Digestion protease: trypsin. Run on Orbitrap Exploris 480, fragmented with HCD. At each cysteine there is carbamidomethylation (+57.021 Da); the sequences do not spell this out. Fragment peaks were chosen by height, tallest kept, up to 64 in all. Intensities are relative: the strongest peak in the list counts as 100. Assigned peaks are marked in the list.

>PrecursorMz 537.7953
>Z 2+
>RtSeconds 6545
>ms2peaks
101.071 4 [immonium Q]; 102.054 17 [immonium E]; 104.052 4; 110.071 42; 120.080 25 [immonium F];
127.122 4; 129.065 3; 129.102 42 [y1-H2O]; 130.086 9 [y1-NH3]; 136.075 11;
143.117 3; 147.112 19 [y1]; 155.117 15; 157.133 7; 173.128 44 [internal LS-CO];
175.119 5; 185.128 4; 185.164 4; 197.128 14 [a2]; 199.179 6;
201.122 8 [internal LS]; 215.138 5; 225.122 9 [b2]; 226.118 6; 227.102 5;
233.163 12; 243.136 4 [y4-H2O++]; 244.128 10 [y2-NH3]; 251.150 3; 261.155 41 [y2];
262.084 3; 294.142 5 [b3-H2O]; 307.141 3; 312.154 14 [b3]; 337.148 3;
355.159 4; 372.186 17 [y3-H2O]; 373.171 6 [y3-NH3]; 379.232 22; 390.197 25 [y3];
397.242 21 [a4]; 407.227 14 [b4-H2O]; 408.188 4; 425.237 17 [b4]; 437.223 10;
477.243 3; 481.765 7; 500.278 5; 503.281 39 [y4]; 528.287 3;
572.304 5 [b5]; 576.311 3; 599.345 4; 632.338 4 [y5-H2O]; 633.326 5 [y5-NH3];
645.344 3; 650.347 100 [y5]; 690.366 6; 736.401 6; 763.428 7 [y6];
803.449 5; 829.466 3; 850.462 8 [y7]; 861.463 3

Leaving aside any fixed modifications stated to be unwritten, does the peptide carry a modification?
Yes. Modification entry: cyclisation to pyroglutamate on the N-terminus.

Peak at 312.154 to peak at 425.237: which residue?
The two peaks differ by 113.083; this matches leucine or isoleucine (L/I), residue mass 113.084.

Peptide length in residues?
The peptide has 9 residues.

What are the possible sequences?
[Gln->pyro-Glu]-QLSIFLENK, 98%

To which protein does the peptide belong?
Acetohydroxyacid synthase small subunit Related (BT_0572, Q8AA93, Bacteroides thetaiotaomicron), residues 5 to 13 (not unique: other genes encoding it, 11).

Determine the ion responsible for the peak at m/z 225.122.
The peak at m/z 225.122 is the ion b2, which here means the first 2 residues (QL), charge 1+.

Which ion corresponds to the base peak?
m/z 650.347 represents y5, namely the last 5 residues (FLENK), charge 1+.

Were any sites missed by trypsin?
No site was missed.